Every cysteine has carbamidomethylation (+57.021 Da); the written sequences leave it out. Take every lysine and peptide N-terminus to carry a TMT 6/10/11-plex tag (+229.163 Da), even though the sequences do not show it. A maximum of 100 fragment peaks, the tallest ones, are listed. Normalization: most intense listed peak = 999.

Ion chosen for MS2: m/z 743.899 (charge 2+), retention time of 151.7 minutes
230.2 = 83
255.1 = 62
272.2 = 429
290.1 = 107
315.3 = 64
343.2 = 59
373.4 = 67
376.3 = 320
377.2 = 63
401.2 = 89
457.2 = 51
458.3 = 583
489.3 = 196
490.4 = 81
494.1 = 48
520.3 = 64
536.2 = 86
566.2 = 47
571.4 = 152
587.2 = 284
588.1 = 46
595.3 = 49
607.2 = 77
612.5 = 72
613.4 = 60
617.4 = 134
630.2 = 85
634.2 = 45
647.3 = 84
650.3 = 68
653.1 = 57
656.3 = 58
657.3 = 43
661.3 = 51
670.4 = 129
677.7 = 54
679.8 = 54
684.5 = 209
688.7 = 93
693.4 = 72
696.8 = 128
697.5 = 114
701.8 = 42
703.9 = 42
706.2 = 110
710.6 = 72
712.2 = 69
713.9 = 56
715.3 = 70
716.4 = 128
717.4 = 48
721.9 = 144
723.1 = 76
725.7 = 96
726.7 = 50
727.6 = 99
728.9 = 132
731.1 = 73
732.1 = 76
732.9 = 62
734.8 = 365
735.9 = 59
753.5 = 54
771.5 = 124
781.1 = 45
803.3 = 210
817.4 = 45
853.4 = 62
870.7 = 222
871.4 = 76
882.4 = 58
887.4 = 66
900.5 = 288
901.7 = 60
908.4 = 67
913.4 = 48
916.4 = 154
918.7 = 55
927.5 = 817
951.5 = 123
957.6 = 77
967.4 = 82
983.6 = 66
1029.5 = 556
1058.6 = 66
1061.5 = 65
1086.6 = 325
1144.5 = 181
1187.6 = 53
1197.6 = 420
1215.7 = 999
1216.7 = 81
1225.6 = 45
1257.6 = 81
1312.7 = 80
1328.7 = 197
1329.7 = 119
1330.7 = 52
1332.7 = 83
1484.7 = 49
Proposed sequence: LDLISEGEEPR, 99%
Modified residues: only the fixed ones; Intensity explained: 49%; Backbone bonds with an ion: 10 of 10; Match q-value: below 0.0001; Species: Rattus norvegicus; Observed mass: 1485.783 Da; Order taken from the database: none
Fragment matches: 1215.7 b9, 458.3 b2, 1029.5 y9, 272.2 y2, 1197.6 b9-18, 734.8 precursor-18(2+), 1086.6 b8, 900.5 b6, 587.2 y5, 803.3 y7, 684.5 b4, 1144.5 y10, 916.4 y8, 571.4 b3, 716.4 y6, 771.5 b5, 401.2 y3, 1216.7 b9 13C, 1312.7 b10, 957.6 b7, 1058.6 a8, 315.3 a1, 255.1 y2-17, 901.7 b6 13C, 343.2 b1, 882.4 b6-18, 753.5 b5-18, 1187.6 a9, 717.4 y6 13C, 588.1 y5 13C

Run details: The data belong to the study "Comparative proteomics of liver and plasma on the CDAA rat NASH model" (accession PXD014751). The sample derives from Rattus norvegicus. Experimental condition: strain: Han Wistar (RjHan:WI); time: 12 weeks on diet; diet: CDAA and CSAA animals mixed in one TMT plex. The proteins were cleaved with trypsin. The spectra come from Orbitrap Fusion Lumos, and fragmentation was by CID. The fragment scans are low resolution (about ±0.5 m/z).